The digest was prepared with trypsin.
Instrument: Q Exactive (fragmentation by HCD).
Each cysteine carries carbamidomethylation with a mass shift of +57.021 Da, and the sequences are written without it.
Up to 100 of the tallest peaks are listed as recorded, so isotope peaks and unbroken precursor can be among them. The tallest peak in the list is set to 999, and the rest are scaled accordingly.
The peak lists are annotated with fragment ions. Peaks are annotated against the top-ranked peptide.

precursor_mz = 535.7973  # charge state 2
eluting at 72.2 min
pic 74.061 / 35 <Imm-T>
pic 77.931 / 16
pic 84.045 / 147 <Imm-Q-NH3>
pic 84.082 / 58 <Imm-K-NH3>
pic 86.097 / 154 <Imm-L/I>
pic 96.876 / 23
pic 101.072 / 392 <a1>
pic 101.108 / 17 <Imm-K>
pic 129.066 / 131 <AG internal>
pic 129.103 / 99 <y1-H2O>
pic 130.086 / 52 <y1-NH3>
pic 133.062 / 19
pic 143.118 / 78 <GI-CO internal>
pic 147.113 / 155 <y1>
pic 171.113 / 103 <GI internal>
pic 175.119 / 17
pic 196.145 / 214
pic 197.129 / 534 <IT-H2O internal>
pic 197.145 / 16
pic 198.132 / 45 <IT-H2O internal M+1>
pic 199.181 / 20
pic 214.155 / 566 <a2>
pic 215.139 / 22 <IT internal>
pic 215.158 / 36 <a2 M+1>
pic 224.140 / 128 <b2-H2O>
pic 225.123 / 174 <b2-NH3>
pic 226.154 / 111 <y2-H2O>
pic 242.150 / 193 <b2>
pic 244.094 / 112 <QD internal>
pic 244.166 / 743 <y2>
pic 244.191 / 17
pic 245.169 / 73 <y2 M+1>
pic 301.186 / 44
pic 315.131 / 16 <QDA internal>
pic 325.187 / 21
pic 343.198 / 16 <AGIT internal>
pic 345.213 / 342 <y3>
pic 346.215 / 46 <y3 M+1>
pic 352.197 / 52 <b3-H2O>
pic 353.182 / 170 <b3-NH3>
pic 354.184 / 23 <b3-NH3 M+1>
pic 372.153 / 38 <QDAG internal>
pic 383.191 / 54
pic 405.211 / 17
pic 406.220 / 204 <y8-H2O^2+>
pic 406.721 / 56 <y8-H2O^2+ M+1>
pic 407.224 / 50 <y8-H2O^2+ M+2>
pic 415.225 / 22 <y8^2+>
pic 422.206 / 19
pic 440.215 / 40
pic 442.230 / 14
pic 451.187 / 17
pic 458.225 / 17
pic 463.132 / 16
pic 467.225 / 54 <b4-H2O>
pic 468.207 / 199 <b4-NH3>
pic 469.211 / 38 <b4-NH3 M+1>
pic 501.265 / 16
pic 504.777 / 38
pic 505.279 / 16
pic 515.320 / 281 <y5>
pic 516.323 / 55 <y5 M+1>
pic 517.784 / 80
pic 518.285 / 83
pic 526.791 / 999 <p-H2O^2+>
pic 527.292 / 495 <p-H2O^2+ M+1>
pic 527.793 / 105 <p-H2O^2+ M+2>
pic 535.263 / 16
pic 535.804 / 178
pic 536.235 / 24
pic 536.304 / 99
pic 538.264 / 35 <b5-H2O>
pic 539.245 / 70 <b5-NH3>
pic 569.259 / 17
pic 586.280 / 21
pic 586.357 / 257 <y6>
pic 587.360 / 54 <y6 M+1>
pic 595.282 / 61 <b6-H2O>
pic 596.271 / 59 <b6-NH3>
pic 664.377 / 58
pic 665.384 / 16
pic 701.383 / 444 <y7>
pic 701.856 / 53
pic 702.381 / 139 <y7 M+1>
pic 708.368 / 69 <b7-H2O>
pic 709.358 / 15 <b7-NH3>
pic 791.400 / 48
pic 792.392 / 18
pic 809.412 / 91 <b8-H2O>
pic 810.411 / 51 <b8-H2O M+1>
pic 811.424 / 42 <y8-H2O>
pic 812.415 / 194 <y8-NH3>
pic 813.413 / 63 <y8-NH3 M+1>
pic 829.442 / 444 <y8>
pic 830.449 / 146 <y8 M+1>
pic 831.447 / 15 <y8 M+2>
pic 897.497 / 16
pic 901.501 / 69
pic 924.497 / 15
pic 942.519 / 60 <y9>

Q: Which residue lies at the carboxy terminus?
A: K (lysine).

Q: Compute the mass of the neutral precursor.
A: 1069.580 Da, from (m/z − 1.00728) × 2.

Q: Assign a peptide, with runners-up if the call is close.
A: QIQDAGITPK
Estimated confidence: very strong

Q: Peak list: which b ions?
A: b2.